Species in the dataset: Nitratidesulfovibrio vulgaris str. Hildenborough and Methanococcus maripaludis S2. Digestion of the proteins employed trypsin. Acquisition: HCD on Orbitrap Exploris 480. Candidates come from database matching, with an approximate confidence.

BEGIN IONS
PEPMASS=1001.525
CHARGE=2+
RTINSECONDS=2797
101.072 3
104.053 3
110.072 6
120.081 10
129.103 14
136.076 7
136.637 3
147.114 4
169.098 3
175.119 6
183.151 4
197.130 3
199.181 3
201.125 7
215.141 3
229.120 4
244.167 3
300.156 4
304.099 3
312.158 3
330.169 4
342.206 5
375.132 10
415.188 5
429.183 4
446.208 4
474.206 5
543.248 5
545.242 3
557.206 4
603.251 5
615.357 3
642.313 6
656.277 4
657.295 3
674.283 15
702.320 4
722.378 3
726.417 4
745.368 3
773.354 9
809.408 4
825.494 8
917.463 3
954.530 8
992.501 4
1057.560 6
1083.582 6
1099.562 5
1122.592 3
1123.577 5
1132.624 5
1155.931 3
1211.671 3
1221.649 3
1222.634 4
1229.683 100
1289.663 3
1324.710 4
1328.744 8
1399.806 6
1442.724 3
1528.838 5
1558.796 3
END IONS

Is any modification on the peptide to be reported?
No, nothing to report.

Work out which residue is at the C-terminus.
Lysine, symbol K.

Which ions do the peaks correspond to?
y1 = 147.114, y6 = 722.378, y7 = 809.408, y10 = 1132.624, y11 = 1229.683, y11^2+ = 615.357, y12 = 1328.744, y13 = 1399.806, y14 = 1528.838, b4 = 375.132, b5 = 474.206, b6 = 603.251, b7 = 674.283, b8 = 773.354, y1-H2O = 129.103, y11-H2O = 1211.671, b7-H2O = 656.277, a2 = 101.072, a5 = 446.208, prec-H2O^2+ = 992.501, VP internal = 197.130, LS internal = 201.125, VE internal = 229.120, VEA internal = 300.156, GMD internal = 304.099, DVEA internal = 415.188, M immonium = 104.053, F immonium = 120.081

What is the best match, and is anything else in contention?
AGMDVEAVPPLLSFAVEEK, probability 0.99

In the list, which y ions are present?
y1, y6, y7, y10, y11, y12, y13 and y14.

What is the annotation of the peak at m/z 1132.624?
m/z 1132.624 = y10; the last 10 residues (PLLSFAVEEK), charge 1+.

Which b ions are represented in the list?
b4, b5, b6, b7 and b8.